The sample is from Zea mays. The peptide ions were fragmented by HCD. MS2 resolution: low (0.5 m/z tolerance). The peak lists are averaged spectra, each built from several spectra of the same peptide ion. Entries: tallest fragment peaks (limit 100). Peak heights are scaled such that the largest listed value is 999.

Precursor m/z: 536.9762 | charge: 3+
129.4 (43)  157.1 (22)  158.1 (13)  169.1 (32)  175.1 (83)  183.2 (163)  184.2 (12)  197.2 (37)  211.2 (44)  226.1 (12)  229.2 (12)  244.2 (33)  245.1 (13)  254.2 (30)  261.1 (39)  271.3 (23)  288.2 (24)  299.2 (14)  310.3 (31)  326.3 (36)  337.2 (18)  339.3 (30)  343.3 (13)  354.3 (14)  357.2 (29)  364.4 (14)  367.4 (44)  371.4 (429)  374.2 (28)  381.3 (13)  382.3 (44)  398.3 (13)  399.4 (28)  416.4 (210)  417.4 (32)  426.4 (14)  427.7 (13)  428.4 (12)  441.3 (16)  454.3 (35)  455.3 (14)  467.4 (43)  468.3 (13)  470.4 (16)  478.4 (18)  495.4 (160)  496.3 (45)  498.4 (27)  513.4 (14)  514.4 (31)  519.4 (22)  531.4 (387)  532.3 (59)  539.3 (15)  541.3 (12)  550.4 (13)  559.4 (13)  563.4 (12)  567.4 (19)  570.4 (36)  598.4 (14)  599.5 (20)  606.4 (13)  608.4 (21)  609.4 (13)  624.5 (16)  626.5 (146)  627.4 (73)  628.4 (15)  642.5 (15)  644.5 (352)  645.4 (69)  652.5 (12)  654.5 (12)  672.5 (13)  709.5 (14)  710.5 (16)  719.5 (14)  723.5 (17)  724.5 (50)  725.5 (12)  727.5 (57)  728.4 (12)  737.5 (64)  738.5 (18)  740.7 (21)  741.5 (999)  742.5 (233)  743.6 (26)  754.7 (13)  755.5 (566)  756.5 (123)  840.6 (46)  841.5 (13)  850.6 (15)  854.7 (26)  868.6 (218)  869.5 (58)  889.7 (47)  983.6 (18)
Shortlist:
1. KGPVIMEIPLDQIR	almost certain
Mods: none
Molecular formula: C72H125N19O20S
Share of listed intensity explained: 73%
Order not shown by the fragments: K1-V4
Annotation:
y1 175.1
y2-NH3 271.3
y2 288.2
y6^2 371.4
b4 382.3
y3-NH3 399.4
y3 416.4
y3 13C 417.4
a5 467.4
b5 495.4
b5 13C 496.3
y4-NH3 514.4
y4 531.4
y4 13C 532.3
b6-H2O 608.4
b6 626.5
y5 644.5
y5 13C 645.4
y6-NH3 724.5
y6-NH3 13C 725.5
b7-H2O 737.5
b7-H2O 13C 738.5
y6 741.5
y6 13C 742.5
b7 755.5
b7 13C 756.5
y7 854.7
b8 868.6
b8 13C 869.5